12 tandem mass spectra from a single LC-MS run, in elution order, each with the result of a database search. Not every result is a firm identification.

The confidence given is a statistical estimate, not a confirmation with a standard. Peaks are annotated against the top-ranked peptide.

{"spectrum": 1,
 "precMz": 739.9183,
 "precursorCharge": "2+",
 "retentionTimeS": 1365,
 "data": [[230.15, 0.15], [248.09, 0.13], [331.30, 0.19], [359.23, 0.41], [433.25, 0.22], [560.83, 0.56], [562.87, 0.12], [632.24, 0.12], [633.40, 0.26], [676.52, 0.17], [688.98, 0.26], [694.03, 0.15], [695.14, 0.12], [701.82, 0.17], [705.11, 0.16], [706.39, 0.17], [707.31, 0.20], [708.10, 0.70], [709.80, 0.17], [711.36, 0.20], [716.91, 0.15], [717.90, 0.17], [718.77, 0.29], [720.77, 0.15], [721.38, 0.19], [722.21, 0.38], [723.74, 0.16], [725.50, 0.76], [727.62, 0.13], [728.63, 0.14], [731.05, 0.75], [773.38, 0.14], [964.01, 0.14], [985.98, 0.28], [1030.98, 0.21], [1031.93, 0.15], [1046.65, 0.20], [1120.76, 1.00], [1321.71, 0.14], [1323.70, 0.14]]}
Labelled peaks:
| m/z | ion |
|---|---|
| 331.30 | a1 |
| 359.23 | b1 |
| 433.25 | y2 |
| 560.83 | y8 2+ |
| 633.40 | y4 |
| 676.52 | b4 |
| 731.05 | precursor-H2O 2+ |
| 1046.65 | b7 |
| 1120.76 | y8 |
Putative peptide: [+229.1629]-EPGYK[+42.0106]AEGK[+229.1629]
Certainty: 90%
Matched intensity: 36% | Neutral mass: 1477.822 Da

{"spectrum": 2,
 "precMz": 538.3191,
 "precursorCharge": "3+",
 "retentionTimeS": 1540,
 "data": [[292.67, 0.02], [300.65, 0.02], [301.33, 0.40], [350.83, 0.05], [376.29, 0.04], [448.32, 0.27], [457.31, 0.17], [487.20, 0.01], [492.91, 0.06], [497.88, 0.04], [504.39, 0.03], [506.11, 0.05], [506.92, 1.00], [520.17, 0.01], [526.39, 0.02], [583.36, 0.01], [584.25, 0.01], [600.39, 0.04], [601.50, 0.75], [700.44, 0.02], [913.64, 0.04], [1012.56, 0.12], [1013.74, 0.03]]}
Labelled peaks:
| m/z | ion |
|---|---|
| 301.33 | y3 2+ |
| 350.83 | y4 2+ |
| 376.29 | y1 |
| 448.32 | b8-H2O 2+ |
| 457.31 | a3 or b8 2+ |
| 497.88 | b9-H2O 2+ |
| 504.39 | y2 |
| 506.92 | b9 2+ |
| 583.36 | y3-H2O |
| 601.50 | y3 |
| 700.44 | y4 |
| 913.64 | b8 |
| 1012.56 | b9 |
| 1013.74 | b9 M+1 |
Putative peptide: [+229.1629]-SAPGGGSK[+42.0106]VPQK[+229.1629]
Certainty: 90%
Matched intensity: 92% | Neutral mass: 1611.935 Da

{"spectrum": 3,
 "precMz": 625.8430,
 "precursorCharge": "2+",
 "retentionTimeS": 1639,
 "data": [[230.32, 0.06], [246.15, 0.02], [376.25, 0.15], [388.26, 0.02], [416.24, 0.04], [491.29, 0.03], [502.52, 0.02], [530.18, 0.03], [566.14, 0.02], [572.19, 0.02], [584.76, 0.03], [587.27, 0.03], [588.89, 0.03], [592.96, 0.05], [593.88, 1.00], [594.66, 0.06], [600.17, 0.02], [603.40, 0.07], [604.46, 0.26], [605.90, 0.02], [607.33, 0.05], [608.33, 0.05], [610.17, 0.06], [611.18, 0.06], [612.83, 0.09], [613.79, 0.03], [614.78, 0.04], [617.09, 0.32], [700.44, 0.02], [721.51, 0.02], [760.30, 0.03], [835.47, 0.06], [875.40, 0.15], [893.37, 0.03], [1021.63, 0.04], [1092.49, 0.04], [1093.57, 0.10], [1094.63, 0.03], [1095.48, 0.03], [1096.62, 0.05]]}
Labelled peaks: no assignments
Putative peptide: unknown
Neutral mass: 1249.671 Da

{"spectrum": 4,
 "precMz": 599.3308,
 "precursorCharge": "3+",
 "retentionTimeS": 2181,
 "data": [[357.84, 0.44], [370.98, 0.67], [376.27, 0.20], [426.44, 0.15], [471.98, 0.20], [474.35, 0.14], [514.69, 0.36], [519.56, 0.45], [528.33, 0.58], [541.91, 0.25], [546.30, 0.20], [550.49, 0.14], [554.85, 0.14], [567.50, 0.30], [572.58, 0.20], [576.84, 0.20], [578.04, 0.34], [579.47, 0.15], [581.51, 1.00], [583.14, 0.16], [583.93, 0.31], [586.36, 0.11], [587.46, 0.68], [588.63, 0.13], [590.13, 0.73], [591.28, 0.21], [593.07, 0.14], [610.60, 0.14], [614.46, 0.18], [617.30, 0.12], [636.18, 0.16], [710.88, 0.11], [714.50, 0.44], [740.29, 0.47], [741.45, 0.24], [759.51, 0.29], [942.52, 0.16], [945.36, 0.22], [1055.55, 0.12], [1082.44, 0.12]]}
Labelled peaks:
| m/z | ion |
|---|---|
| 357.84 | y4 2+ |
| 376.27 | y1 |
| 426.44 | y5 2+ |
| 474.35 | b10 3+ |
| 519.56 | y7 2+ |
| 528.33 | y2-H2O |
| 541.91 | b7 2+ |
| 546.30 | y2 |
| 576.84 | y8 2+ |
| 581.51 | b8-H2O 2+ |
| 590.13 | b8 2+ |
| 617.30 | y3 |
| 710.88 | b10 2+ |
| 714.50 | y4 |
| 759.51 | b4 |
| 945.36 | b6 |
| 1082.44 | b7 |
Putative peptide: [+229.1629]-VWEDGEHPAK[+42.0106]K[+229.1629]
Certainty: 90%
Matched intensity: 50% | Neutral mass: 1794.971 Da

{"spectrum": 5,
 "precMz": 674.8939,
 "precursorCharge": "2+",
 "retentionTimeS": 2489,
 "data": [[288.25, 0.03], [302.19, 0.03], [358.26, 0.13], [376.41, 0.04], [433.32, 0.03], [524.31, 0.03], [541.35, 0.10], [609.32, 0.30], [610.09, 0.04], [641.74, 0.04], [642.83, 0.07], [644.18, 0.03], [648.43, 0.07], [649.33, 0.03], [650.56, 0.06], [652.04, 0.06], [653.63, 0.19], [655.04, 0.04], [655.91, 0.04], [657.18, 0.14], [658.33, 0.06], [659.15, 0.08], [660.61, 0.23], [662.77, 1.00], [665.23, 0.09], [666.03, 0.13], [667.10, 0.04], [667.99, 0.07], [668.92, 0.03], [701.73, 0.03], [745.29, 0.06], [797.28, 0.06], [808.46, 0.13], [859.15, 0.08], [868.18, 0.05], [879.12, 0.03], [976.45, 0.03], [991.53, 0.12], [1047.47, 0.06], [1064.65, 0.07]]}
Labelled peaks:
| m/z | ion |
|---|---|
| 302.19 | y2 |
| 358.26 | b1 |
| 541.35 | y5 |
| 609.32 | b9 2+ |
| 666.03 | precursor-H2O 2+ |
| 808.46 | b5 |
| 976.45 | b7 |
| 991.53 | y9 |
| 1047.47 | b8 |
Putative peptide: [+229.1629]-QPPQQPAAK[+42.0106]I
Certainty: 85%
Matched intensity: 26% | Neutral mass: 1347.773 Da

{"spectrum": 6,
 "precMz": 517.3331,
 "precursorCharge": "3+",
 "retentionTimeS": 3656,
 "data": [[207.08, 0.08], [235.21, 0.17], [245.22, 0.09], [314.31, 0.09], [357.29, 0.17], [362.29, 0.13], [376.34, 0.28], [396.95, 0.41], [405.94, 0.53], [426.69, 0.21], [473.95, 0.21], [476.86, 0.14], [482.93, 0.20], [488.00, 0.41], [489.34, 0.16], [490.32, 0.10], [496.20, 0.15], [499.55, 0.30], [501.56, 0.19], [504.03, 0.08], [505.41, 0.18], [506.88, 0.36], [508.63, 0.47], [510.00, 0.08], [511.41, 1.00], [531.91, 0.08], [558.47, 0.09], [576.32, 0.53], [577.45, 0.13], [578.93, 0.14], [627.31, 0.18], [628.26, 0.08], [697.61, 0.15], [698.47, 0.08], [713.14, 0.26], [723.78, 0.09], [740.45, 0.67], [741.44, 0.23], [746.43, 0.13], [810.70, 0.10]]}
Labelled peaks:
| m/z | ion |
|---|---|
| 245.22 | y2 2+ |
| 314.31 | b4 2+ |
| 357.29 | y4 2+ |
| 376.34 | y1 |
| 405.94 | y5 2+ |
| 488.00 | b7 2+ |
| 489.34 | y2 |
| 511.41 | precursor-H2O 3+ |
| 576.32 | y3 |
| 577.45 | y3 M+1 |
| 578.93 | b9-H2O 2+ |
| 627.31 | b4 |
| 628.26 | b4 M+1 |
| 740.45 | b5 |
| 741.44 | b5 M+1 |
Putative peptide: [+229.1629]-GK[+42.0106]IGLPHSIK[+229.1629]
Certainty: 95%
Matched intensity: 51% | Neutral mass: 1548.977 Da

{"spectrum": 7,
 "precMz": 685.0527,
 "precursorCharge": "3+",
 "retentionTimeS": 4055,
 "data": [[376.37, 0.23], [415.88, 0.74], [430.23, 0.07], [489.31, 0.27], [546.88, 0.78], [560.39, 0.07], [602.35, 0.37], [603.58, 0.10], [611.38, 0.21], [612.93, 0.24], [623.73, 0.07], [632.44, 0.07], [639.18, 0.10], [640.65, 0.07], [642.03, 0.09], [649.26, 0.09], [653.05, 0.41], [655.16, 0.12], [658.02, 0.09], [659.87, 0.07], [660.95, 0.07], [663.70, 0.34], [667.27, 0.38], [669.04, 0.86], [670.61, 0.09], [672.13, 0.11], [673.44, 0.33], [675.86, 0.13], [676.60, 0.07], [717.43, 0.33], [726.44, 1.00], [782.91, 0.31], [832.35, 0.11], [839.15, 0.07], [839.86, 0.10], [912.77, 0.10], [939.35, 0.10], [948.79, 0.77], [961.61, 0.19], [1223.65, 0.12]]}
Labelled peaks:
| m/z | ion |
|---|---|
| 376.37 | y1 |
| 415.88 | b3 2+ |
| 489.31 | y2 |
| 546.88 | b5 2+ |
| 602.35 | y3 |
| 611.38 | b6 2+ |
| 659.87 | b7-H2O 2+ |
| 669.04 | b7 2+ |
| 717.43 | y4 |
| 726.44 | b8 2+ |
| 782.91 | b9 2+ |
| 832.35 | y5 |
| 839.86 | b10 2+ |
| 961.61 | y6 |
| 1223.65 | y8 |
Putative peptide: [+229.1629]-K[+229.1629]QDFDEDDILK[+229.1629]
Certainty: 99%
Matched intensity: 58% | Neutral mass: 2052.136 Da

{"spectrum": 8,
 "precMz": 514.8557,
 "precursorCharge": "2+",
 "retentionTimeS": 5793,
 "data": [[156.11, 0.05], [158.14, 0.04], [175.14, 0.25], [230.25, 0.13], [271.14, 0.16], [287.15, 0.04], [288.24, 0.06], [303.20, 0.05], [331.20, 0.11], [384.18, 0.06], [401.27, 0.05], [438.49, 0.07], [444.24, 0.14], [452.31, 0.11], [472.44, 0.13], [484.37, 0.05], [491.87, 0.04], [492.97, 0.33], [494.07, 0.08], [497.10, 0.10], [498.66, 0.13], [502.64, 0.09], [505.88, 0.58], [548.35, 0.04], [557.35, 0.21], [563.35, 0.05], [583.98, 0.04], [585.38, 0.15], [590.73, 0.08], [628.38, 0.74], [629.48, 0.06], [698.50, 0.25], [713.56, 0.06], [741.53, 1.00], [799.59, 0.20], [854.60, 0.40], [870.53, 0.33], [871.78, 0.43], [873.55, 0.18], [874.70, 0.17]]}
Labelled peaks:
| m/z | ion |
|---|---|
| 158.14 | y1-NH3 |
| 175.14 | y1 |
| 271.14 | y2-NH3 |
| 288.24 | y2 |
| 303.20 | a1 |
| 331.20 | b1 |
| 384.18 | y3-NH3 |
| 401.27 | y3 |
| 444.24 | b2 |
| 472.44 | y4 |
| 505.88 | precursor-H2O 2+ |
| 557.35 | b3 |
| 585.38 | y5 |
| 628.38 | b4 |
| 629.48 | b4 M+1 |
| 698.50 | y6 |
| 713.56 | a5 |
| 741.53 | b5 |
| 854.60 | b6 |
Putative peptide: [+229.1629]-TLLAILR
Certainty: 90%
Matched intensity: 62% | Neutral mass: 1027.697 Da

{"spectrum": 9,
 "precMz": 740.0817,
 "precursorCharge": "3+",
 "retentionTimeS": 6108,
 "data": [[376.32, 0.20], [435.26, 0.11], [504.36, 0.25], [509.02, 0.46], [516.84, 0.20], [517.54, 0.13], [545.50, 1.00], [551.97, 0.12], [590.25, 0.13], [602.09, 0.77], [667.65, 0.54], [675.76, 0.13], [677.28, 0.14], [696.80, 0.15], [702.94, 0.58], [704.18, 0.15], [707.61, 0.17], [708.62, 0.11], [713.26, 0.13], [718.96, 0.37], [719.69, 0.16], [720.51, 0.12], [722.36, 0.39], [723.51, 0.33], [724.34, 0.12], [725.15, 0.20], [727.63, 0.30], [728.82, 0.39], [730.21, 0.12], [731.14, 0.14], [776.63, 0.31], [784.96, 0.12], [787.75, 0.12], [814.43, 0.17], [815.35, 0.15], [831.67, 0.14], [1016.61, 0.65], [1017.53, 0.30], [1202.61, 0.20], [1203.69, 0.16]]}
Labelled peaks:
| m/z | ion |
|---|---|
| 509.02 | y9 2+ |
| 545.50 | b9 2+ |
| 590.25 | y5 |
| 602.09 | b10 2+ |
| 675.76 | y12 2+ |
| 677.28 | y6 |
| 1016.61 | y9 |
| 1017.53 | y9 M+1 |
| 1202.61 | b10 |
| 1203.69 | b10 M+1 |
Putative peptide: [+229.1629]-SLPSAALYGIPEISSTGK[+42.0106]R
Certainty: 60%
Neutral mass: 2217.223 Da

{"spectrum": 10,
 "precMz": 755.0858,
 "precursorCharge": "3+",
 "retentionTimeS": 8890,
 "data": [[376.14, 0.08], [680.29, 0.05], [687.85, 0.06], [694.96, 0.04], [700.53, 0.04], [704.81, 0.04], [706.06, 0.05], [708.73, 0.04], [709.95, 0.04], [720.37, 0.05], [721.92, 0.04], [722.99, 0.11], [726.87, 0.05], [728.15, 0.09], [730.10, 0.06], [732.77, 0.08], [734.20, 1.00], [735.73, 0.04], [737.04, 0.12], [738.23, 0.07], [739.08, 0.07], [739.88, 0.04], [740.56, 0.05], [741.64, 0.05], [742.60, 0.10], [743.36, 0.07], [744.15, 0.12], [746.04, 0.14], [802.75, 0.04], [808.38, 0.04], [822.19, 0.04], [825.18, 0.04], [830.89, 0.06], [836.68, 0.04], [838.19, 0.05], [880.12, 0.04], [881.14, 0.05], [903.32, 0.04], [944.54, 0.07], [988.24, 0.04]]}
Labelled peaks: no assignments
Putative peptide: unknown
Neutral mass: 2262.236 Da

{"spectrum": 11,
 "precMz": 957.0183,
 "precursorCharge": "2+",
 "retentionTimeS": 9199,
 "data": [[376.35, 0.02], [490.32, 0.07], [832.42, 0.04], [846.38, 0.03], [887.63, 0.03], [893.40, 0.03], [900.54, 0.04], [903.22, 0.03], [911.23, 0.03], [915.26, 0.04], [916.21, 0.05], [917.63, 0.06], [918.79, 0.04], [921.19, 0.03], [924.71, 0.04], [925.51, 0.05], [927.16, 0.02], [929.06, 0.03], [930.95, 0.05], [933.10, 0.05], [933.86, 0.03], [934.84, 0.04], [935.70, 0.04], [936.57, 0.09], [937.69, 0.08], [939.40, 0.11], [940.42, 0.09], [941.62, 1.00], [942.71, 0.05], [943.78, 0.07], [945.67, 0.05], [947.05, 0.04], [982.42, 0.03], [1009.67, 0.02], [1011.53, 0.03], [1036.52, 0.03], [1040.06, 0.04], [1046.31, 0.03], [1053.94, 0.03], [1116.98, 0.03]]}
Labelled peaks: no assignments
Putative peptide: no confident match
Neutral mass: 1912.022 Da

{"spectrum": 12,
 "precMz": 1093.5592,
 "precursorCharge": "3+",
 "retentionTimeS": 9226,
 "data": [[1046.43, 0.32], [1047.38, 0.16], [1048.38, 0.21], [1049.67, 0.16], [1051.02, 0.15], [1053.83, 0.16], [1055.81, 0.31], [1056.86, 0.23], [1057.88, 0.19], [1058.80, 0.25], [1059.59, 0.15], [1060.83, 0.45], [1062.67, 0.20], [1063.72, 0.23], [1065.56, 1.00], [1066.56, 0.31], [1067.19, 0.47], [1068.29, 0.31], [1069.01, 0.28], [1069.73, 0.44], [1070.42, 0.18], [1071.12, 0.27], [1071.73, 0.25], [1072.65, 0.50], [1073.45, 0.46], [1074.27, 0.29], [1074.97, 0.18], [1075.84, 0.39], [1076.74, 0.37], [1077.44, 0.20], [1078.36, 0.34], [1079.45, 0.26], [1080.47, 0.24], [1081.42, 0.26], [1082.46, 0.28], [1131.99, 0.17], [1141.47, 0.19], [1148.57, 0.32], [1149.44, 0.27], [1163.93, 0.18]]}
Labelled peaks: no assignments
Putative peptide: none found
Neutral mass: 3277.656 Da

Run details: The sample was prepared from Homo sapiens. Conditions of this sample: material: cells; health: high grade serous ovarian cancer; extract: acetyl-lysine peptide enrichment (acetylome); multiplexed conditions: cell line pairs (platinum-sensitive and resistant), carboplatin 8 h, 24 h or vehicle, plus bridge channel. Peptides were produced with trypsin as the protease. For these measurements the instrument was Orbitrap Fusion and fragmentation was done by CID. Fragment tolerance: 0.5 m/z.